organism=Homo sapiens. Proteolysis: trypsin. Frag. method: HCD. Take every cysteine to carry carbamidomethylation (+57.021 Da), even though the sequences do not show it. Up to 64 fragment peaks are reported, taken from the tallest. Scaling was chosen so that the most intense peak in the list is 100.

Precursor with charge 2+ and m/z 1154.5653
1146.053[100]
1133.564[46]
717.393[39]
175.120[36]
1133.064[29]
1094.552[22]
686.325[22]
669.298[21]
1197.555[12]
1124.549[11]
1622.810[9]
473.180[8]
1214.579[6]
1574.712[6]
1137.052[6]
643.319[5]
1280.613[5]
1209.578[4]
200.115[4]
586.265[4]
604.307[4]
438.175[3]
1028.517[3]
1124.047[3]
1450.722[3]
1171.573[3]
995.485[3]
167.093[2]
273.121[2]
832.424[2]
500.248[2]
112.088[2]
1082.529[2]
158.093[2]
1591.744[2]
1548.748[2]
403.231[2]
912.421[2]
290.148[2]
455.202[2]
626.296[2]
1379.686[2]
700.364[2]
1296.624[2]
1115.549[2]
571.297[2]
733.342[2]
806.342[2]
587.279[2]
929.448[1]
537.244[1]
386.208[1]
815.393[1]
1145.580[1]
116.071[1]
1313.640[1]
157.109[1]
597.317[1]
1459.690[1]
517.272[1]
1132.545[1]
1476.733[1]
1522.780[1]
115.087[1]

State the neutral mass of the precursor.
Using (m/z − 1.00728) × 2, the mass is 2307.116 Da.

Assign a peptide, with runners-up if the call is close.
(carb)-RGTGGVDTAAVADVYDISNIDR
Confidence: confident, 99%
Lower-ranked matches: -

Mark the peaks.
imm(R-NH3) 112.088
y1-H2O 157.109
y1-NH3 158.093
y1 175.120
b1 200.115
y2-NH3 273.121
y2 290.148
y3-NH3 386.208
y3 403.231
b5-NH3 455.202
y4-NH3 500.248
y4 517.272
b6 571.297
y5-NH3 587.279
y5 604.307
b7-NH3 669.298
b7 686.325
y6-NH3 700.364
y6 717.393
y7-NH3 815.393
y7 832.424
b10-NH3 912.421
b10 929.448
y8 995.485
b11 1028.517
b12-NH3 1082.529
y9 1094.552
precursor-NH3++ 1146.053
b13-NH3 1197.555
y10 1209.578
b13 1214.579
y11 1280.613
b14-NH3 1296.624
b14 1313.640
y12 1379.686
y13 1450.722
b15-NH3 1459.690
b16-NH3 1574.712
b16 1591.744
y15 1622.810

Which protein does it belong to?
Creatine kinase S-type, mitochondrial (CKMT2, P17540), residues 354 to 375.